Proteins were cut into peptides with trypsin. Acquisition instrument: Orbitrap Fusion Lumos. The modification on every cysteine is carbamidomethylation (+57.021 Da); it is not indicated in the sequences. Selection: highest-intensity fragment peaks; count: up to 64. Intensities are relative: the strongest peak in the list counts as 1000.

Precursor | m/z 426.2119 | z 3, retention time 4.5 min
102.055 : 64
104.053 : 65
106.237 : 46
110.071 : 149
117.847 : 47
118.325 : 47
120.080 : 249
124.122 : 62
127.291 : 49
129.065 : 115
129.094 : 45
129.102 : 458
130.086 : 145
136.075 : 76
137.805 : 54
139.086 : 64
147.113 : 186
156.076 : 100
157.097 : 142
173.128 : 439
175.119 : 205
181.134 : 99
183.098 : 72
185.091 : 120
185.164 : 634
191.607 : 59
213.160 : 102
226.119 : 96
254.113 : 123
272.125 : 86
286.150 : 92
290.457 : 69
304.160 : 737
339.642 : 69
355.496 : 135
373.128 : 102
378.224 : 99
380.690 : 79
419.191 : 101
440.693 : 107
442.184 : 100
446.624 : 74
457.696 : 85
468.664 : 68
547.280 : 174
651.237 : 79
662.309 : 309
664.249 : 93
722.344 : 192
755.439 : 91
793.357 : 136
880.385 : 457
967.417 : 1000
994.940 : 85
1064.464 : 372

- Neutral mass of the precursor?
  With 1.00728 as the proton mass, (m/z − 1.00728) × 3 = 1275.614 Da.

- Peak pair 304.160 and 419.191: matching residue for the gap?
  The residue mass of aspartate (D) is 115.027, which matches the gap of 115.031.

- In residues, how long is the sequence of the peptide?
  11 residues in total.

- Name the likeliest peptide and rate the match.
  VLPSSMDKDER - confident

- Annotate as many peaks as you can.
  967.417 y8, 304.160 y2, 185.164 a2, 880.385 y7, 1064.464 y9, 662.309 y5, 175.119 y1, 547.280 y4, 157.097 internal PS-CO, 793.357 y6, 355.496 y9^3, 254.113 internal PSS-H2O, 185.091 internal PS, 440.693 y7^2, 213.160 b2, 419.191 y3, 286.150 y2-H2O, 272.125 internal PSS, 104.053 imm. M, 102.055 imm. E